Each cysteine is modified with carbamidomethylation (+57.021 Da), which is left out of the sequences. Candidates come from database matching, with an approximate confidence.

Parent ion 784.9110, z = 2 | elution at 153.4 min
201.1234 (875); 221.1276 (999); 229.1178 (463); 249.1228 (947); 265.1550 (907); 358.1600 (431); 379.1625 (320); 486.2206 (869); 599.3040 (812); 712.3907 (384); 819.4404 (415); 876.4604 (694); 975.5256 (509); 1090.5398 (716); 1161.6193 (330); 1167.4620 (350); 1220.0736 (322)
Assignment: DLEQILSQYITFV (prob. 0.99)
Modified residues: none
Chemical formula: C73H113N15O23
Calculated monoisotopic mass: 1567.8134 Da
Matched intensity: 75%
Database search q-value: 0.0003
Measured neutral mass: 1567.807 Da
Termini: one end was not made by the enzyme
Residues whose order the peaks leave open: D1-L2, S7-Y9, I10-T11, F12-V13
Fragment ions: a2 = 201.1234; internal-TF-CO = 221.1276; b2 = 229.1178; internal-TF = 249.1228; y2 = 265.1550; b3 = 358.1600; internal-SQY = 379.1625; b4 = 486.2206; b5 = 599.3040; b6 = 712.3907; b9 = 1090.5398

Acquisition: Derived from Cricetulus griseus. Conditions of this sample: strain: CHO-K1 (monoclonal antibody producing); material: cells; medium: SFM-II; treatment: 37 °C (no shift). Peptides were produced with trypsin as the protease. Run on Orbitrap Eclipse, fragmented with HCD.